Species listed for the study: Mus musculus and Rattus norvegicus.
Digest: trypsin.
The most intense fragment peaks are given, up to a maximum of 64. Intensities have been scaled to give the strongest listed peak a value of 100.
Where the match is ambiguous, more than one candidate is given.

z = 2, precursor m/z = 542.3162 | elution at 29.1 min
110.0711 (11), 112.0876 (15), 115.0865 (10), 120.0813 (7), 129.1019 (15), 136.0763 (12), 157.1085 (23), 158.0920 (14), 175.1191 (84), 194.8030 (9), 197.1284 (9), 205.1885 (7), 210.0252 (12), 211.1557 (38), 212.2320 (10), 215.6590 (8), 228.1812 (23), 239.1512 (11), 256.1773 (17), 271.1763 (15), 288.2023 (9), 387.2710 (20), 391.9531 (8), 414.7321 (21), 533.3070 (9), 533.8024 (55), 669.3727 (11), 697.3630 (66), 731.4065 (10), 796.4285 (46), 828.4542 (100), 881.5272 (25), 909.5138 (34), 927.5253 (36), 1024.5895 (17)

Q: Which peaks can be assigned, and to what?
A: 828.4542 y8 | 175.1191 y1 | 697.3630 b7 | 533.8024 precursor-NH3^2+ | 796.4285 b8 | 927.5253 y9 | 909.5138 b9 | 228.1812 a2 | 157.1085 y1-H2O | 414.7321 y8^2+ | 387.2710 y3 | 256.1773 b2 | 271.1763 y2-NH3 | 112.0876 imm R-NH3 | 158.0920 y1-NH3 | 239.1512 b2-NH3 | 731.4065 y7 | 533.3070 precursor-H2O^2+ | 197.1284 internal VP | 288.2023 y2

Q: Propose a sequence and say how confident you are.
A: RVPGASEVIR
Confidence in the match: 0.99